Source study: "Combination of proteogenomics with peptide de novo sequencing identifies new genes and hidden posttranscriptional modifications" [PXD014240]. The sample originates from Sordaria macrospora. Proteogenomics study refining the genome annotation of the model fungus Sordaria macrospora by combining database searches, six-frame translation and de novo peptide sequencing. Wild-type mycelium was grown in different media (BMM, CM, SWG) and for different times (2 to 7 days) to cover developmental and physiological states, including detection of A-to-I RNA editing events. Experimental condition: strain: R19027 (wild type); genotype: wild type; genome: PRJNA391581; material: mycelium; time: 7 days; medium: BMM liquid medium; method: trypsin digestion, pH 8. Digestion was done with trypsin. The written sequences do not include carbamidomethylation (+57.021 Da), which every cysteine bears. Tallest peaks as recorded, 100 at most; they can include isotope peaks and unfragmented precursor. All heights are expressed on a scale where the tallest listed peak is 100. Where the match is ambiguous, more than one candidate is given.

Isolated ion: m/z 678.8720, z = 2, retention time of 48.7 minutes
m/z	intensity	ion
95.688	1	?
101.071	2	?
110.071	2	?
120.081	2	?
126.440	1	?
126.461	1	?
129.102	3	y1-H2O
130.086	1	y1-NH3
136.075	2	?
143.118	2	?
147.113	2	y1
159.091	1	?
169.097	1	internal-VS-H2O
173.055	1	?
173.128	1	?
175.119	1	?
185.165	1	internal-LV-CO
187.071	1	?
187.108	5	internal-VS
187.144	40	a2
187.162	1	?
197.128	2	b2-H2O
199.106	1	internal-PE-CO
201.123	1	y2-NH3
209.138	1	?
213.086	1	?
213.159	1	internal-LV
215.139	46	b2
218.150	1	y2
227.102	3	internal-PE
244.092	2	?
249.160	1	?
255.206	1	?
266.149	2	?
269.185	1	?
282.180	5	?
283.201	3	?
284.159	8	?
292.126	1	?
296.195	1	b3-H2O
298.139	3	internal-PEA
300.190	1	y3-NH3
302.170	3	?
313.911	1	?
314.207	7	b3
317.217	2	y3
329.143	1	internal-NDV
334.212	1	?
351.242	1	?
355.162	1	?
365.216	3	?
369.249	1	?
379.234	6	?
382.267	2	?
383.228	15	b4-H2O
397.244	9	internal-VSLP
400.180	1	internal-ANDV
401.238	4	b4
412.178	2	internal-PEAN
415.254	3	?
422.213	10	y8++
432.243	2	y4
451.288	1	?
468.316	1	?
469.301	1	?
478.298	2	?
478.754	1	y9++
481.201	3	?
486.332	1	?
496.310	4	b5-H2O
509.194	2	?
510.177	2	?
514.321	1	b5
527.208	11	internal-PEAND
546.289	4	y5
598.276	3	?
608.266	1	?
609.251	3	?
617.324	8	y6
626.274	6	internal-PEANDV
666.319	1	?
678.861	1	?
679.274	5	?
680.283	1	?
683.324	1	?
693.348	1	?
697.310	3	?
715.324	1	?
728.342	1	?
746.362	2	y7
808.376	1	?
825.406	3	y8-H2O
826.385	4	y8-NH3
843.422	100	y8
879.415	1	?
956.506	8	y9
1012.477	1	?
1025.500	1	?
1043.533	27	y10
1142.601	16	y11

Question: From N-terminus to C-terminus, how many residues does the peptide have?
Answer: It has 13 residues.

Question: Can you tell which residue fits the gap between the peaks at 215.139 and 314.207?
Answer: Gap of 99.068 observed, consistent with residue mass 99.068 for valine (V).

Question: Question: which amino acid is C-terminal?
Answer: K (lysine).

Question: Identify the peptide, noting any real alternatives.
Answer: TLVSLPEANDVAK, 99%

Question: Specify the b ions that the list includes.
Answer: b2, b3, b4 and b5.

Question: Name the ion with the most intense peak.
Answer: That's y8 at m/z 843.422, in other words the last 8 residues (PEANDVAK), charge 1+.

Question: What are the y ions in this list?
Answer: y1, y2, y3, y4, y5, y6, y7, y8, y9, y10 and y11.

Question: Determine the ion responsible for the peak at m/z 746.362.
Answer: That's y7 at m/z 746.362, in other words the last 7 residues (EANDVAK), charge 1+.